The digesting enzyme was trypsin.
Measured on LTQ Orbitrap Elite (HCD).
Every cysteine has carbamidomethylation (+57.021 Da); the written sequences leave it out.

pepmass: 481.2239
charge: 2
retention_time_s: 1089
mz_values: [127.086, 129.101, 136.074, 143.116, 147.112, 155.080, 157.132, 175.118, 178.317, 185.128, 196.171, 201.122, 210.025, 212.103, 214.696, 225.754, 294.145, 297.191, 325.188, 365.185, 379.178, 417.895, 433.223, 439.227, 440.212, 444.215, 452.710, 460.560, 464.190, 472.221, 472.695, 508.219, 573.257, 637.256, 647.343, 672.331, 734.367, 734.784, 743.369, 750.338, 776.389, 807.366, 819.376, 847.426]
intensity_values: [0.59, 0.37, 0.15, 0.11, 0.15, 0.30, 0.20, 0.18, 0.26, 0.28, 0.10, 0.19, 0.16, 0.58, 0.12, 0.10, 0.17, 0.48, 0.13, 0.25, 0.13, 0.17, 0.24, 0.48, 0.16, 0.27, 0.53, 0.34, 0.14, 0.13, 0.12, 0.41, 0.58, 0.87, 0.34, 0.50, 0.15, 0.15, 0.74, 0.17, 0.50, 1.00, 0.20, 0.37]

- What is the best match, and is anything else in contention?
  {"GPGLEEGM(+15.99)R": "very high, 99%"}

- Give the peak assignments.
  y7	807.366
y5	637.256
y7-CH4SO	743.369
a2	127.086
b3	212.103
y5-CH4SO	573.257
y8++	452.710
a4	297.191
y4	508.219
b2	155.080
y4-CH4SO	444.215
y1	175.118
y6	750.338
prec-H2O++	472.221
b4	325.188
y3	379.178

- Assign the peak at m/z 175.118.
  m/z 175.118 represents y1, namely the last residue (R), charge 1+.

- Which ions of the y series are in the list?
  y1, y3, y4, y5, y6, y7 and y8.